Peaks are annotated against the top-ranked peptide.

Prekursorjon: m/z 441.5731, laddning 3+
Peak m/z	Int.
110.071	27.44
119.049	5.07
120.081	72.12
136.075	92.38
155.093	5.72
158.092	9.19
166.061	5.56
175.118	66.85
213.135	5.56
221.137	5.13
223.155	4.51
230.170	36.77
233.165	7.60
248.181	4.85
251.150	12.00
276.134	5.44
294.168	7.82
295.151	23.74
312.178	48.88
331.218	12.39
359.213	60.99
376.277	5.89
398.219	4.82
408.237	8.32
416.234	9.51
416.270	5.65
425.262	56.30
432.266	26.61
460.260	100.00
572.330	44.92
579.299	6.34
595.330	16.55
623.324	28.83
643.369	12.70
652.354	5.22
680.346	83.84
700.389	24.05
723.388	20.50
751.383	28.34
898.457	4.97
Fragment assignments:
175.118,y1+
312.178,y2+
425.262,y3+
213.135,y3++
572.330,y4+
643.369,y5+
700.389,y6+
359.213,b1+
460.260,b2+
623.324,b3+
680.346,b4+
751.383,b5+
898.457,b6+
158.092,y1-NH3+
294.168,y2-H2O+
295.151,y2-NH3+
408.237,y3-NH3+
331.218,a1+
432.266,a2+
595.330,a3+
652.354,a4+
723.388,a5+
223.155,int LH-CO
251.150,int LH
276.134,int GAF
398.219,int FLH
110.071,imm(H)
120.081,imm(F)
136.075,imm(Y)
230.170,intact tag
ID: (tmt)-ETYGAFLHR (confident)
Modified residues: a TMT 6/10/11-plex tag on the N-terminus
Mass error: -0.5 ppm
Matched intensity: 94%
Cleavages seen: 8 of 8
Residues whose order the peaks leave open: none

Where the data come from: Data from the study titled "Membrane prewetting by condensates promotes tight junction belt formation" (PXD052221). The sample was sourced from Canis lupus familiaris. APEX2 biotin-phenol labelling, SP3 digestion with trypsin, TMT10plex labelling, high-pH fractionation into 6 fractions, nanoLC on Orbitrap Fusion Lumos, data-dependent acquisition. Sample details: strain: MDCK-II. Protease for the digest: trypsin. The measurements were made on Orbitrap Fusion Lumos.